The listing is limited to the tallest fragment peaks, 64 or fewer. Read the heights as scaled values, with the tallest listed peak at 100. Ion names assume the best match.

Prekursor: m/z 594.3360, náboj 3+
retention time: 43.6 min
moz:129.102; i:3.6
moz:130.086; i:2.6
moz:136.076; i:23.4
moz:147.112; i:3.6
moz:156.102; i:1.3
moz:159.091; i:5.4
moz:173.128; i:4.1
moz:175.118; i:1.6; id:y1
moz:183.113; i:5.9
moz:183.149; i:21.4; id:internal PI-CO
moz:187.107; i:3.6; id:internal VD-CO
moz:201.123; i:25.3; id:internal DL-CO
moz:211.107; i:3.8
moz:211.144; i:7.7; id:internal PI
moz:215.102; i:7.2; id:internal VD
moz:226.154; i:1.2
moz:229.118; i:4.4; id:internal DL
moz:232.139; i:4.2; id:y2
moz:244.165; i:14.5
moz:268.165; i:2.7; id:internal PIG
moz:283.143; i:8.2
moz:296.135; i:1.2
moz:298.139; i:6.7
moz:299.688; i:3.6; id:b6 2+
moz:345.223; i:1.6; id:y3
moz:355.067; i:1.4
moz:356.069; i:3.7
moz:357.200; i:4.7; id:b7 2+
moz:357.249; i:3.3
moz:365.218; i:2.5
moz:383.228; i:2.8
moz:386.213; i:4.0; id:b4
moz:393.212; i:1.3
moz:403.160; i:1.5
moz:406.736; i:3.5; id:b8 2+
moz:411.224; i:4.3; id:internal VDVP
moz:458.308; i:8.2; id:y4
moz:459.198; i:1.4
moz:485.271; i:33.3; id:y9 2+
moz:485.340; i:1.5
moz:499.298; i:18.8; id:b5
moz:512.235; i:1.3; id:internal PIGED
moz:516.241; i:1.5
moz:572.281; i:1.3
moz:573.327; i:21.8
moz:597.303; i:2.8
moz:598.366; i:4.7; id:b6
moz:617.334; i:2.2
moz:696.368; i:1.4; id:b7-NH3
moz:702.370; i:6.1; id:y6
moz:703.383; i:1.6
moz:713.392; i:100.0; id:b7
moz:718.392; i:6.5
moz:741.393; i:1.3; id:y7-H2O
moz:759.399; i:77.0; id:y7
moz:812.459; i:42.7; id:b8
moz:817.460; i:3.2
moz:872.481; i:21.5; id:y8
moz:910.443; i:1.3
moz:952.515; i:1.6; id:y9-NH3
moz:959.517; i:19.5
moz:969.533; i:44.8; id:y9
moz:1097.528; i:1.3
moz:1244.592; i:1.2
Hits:
1. RTGAIVDVPIGEDLLGR - 99%
Elemental formula: C77H133N23O25
Calculated mass: 1779.9843 Da
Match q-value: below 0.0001
Stretches of unproven order: R1-A4, E12-D13

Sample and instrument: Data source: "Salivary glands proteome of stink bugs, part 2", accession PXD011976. Sample source (organism): Nezara viridula. Conditions of this sample: material: salivary glands; sex and stage: mature female; extract: soluble protein extract, trypsin digest. Digest: trypsin. Measured on Q Exactive Plus.